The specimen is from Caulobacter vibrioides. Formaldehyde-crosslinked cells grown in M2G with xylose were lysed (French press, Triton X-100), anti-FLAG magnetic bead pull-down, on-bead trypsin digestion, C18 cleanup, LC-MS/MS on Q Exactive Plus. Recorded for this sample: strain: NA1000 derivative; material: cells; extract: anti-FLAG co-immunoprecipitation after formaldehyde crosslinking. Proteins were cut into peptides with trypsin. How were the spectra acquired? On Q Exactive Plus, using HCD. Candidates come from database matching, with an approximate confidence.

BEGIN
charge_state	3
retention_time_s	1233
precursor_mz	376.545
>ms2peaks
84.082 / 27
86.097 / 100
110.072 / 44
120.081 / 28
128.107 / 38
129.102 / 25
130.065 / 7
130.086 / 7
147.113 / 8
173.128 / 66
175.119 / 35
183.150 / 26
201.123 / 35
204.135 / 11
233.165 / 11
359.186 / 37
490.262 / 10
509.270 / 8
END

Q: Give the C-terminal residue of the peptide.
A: The residue is lysine (K).

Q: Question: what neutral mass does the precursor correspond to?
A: Multiplying (m/z − 1.00728) by 3 gives a neutral mass of 1126.613 Da.

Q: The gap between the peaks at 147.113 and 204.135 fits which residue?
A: A gap of 57.022 fits glycine (G), residue mass 57.021.

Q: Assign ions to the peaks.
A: {"immonium K-17": 84.08, "immonium L/I": 86.10, "immonium H": 110.07, "immonium F": 120.08, "y_1-18": 129.10, "y_1-17": 130.09, "y_1": 147.11, "a_2": 173.13, "b_2": 201.12, "y_2": 204.14, "y_7(2+)": 359.19, "y_5": 509.27}

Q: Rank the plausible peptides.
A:
1) VTPLHAGFTGK, probability 0.99

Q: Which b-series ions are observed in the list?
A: b2.

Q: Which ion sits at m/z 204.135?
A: The ion y_2 accounts for m/z 204.135: the last 2 residues (GK), charge 1+.

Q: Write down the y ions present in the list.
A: y1, y2, y5 and y7.

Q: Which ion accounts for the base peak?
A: The ion observed at m/z 86.097 is immonium L/I. It represents the immonium ion of leucine or isoleucine.